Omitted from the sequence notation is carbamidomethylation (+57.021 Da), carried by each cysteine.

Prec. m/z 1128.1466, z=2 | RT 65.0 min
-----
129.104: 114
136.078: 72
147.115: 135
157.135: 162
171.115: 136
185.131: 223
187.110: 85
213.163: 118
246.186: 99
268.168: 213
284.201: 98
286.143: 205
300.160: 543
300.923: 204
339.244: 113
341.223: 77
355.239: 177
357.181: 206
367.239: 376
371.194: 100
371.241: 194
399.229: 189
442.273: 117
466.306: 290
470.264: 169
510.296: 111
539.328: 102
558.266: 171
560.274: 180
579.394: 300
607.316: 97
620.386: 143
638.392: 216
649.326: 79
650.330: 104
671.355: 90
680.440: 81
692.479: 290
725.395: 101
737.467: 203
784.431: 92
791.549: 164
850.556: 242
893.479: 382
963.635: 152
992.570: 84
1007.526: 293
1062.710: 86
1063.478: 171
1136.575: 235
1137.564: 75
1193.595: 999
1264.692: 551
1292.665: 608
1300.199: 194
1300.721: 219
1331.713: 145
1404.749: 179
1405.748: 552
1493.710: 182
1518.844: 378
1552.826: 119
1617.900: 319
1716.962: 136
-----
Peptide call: GITPGLVVLLVGENPASQTYVK (strong)
PTMs: none
Theoretical neutral mass: 2254.2573 Da
Explained intensity: 57%
Bonds covered: 15 of 21
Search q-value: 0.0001
Precursor neutral mass: 2254.279 Da
Order taken from the database: G1-I2, P4-L6, P15-A16, S17-Q18, T19-Y20
Peak assignments:
-----
129.104: 114 (y1-18)
136.078: 72 (immonium Y)
147.115: 135 (y1)
157.135: 162 (?)
171.115: 136 (b2)
185.131: 223 (?)
187.110: 85 (?)
213.163: 118 (internal-LV)
246.186: 99 (y2)
268.168: 213 (internal-PGL)
284.201: 98 (?)
286.143: 205 (internal-VGE)
300.160: 543 (?)
300.923: 204 (?)
339.244: 113 (?)
341.223: 77 (?)
355.239: 177 (?)
357.181: 206 (?)
367.239: 376 (internal-PGLV)
371.194: 100 (?)
371.241: 194 (?)
399.229: 189 (internal-LVGE)
442.273: 117 (?)
466.306: 290 (internal-PGLVV)
470.264: 169 (?)
510.296: 111 (y4)
539.328: 102 (b6)
558.266: 171 (?)
560.274: 180 (?)
579.394: 300 (internal-PGLVVL)
607.316: 97 (?)
620.386: 143 (b7-18)
638.392: 216 (b7)
649.326: 79 (?)
650.330: 104 (?)
671.355: 90 (?)
680.440: 81 (?)
692.479: 290 (?)
725.395: 101 (y6)
737.467: 203 (b8)
784.431: 92 (?)
791.549: 164 (?)
850.556: 242 (b9)
893.479: 382 (y8)
963.635: 152 (b10)
992.570: 84 (y19(2+))
1007.526: 293 (y9)
1062.710: 86 (b11)
1063.478: 171 (?)
1136.575: 235 (y10)
1137.564: 75 (?)
1193.595: 999 (y11)
1264.692: 551 (?)
1292.665: 608 (y12)
1300.199: 194 (?)
1300.721: 219 (?)
1331.713: 145 (?)
1404.749: 179 (?)
1405.748: 552 (y13)
1493.710: 182 (?)
1518.844: 378 (y14)
1552.826: 119 (?)
1617.900: 319 (y15)
1716.962: 136 (y16)
-----

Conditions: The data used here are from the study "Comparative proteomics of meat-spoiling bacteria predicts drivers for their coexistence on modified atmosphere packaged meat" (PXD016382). Protein cleavage by trypsin. Acquisition: HCD on Q Exactive HF-X.